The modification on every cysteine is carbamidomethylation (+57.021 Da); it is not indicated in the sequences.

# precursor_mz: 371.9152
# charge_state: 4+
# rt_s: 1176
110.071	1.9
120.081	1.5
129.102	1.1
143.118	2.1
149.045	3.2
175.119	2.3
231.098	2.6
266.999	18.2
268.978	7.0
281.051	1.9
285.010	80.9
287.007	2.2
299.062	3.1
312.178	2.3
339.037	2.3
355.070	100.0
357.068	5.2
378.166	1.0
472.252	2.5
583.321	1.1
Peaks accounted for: 175.119 -> y1+ +R | 312.178 -> y2+ +H | 231.098 -> b2+ +TE | 378.166 -> b3+ +F | 110.071 -> immonium H | 120.081 -> immonium F
Peptide candidates:
1) TEFVEGEEHDHR (prob. 0.90)
Modifications: none; Theoretical neutral mass: 1483.6328 Da; Backbone bonds with an ion: 4 of 11; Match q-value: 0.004; From protein: Kinesin-like protein KIF14 (KIF14, Q15058); Position in protein: 583-594; Order taken from the database: T1-E2, V4-D10

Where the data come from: The sample was sourced from Homo sapiens. Sample conditions: strain: U2OS; material: cells; genotype: TMEM55B wild type-GFP expression (adenovirus); extract: GFP pull-down, gel band, chymotrypsin digest. Peptides were fragmented with HCD and the spectra were recorded on Orbitrap Fusion Lumos.